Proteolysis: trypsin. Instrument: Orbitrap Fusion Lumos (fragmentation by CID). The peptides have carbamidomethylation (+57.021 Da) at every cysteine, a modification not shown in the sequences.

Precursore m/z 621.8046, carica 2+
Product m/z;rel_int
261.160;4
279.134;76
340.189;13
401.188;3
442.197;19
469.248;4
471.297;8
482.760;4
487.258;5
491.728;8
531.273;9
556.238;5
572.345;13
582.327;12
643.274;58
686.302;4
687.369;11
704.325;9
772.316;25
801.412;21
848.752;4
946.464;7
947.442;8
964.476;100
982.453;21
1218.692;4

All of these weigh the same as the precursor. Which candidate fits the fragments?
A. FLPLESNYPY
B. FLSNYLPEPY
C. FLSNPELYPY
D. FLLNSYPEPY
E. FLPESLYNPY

FLPLESNYPY, candidate A. The b and y ions that match come to 11 for A, 4 for B, 6 for C, 4 for D and 7 for E.

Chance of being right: 0.99
Fragment matches: 261.16 [b2], 279.13 [y2], 340.19 [int PLE], 442.20 [y3], 471.30 [b4], 556.24 [y4], 582.33 [b5-H2O], 643.27 [y5], 687.37 [b6], 704.33 [int PLESNY], 772.32 [y6], 801.41 [b7], 946.46 [b8-H2O], 947.44 [b8-NH3], 964.48 [b8], 982.45 [y8]